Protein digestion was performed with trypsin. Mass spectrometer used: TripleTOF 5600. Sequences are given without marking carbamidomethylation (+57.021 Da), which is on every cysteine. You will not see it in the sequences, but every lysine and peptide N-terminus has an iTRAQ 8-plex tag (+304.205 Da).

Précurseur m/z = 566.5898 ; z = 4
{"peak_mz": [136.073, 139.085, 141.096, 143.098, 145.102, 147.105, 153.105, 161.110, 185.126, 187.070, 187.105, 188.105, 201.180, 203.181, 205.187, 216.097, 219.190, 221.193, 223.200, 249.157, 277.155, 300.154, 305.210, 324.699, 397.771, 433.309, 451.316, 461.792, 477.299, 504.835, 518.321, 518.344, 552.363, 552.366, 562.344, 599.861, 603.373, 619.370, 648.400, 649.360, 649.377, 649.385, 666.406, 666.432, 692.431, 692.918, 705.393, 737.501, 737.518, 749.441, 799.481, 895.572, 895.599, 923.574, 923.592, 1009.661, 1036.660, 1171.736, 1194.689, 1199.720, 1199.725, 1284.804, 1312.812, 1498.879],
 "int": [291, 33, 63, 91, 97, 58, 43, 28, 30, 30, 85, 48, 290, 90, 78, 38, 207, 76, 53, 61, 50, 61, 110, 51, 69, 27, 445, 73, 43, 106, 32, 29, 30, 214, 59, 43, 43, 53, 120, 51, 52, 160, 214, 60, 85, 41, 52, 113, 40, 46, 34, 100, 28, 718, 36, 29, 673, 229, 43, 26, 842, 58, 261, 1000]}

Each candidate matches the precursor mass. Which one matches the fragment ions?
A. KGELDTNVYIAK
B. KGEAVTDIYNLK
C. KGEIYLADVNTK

Answer: C
Matched b and y ions: 5 for A, 4 for B and 12 for C.

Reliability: near certain
Marked peaks:
immonium Y: 136.073
int. GE: 187.070
int. NT-CO: 188.105
int. NT: 216.097
int. IY: 277.155
int. GEI: 300.154
intact tag: 305.210
y3-H2O 2+: 324.699
b2 2+: 397.771
y1-H2O: 433.309
y1: 451.316
y2: 552.366
precursor-NH3 4+: 562.344
y3-H2O: 648.400
y3-NH3: 649.385
y3: 666.406
b7 2+: 692.431
b1: 737.518
b9 2+: 799.481
a3: 895.572
b3: 923.574
b4: 1036.660
a5: 1171.736
b5: 1199.725
b6: 1312.812
b8: 1498.879